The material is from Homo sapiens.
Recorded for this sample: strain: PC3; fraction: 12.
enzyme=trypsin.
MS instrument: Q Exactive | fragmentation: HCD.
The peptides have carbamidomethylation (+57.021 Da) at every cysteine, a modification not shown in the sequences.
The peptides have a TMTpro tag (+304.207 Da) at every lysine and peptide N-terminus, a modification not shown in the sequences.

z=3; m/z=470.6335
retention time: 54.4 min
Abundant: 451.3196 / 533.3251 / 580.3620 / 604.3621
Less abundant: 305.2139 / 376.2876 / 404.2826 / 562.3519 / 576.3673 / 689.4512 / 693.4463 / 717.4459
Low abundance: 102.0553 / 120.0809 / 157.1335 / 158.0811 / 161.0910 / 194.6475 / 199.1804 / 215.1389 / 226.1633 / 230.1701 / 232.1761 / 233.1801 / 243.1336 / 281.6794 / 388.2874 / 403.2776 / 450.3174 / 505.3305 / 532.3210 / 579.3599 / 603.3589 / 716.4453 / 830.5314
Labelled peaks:
  451.32 y1
  226.16 y1^2+
  580.36 y2
  693.45 y3
  404.28 b1
  533.33 b2
  604.36 b3
  717.45 b4
  830.53 b5
  562.35 y2-H2O
  281.68 y2-H2O^2+
  376.29 a1
  505.33 a2
  576.37 a3
  689.45 a4
  215.14 int. LE-CO
  243.13 int. LE
  102.06 immonium E
  305.21 cleaved tag
Putative peptide: VEAILEK (98%)
Mods: only the fixed ones
Chemical formula: C52[13C]14H114N10[15N]4O18
Calculated monoisotopic mass: 1408.8787 Da
Precursor mass error: +0.0 ppm
Bonds covered: 6 of 6
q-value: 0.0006
Observed mass: 1408.879 Da
Stretches of unproven order: none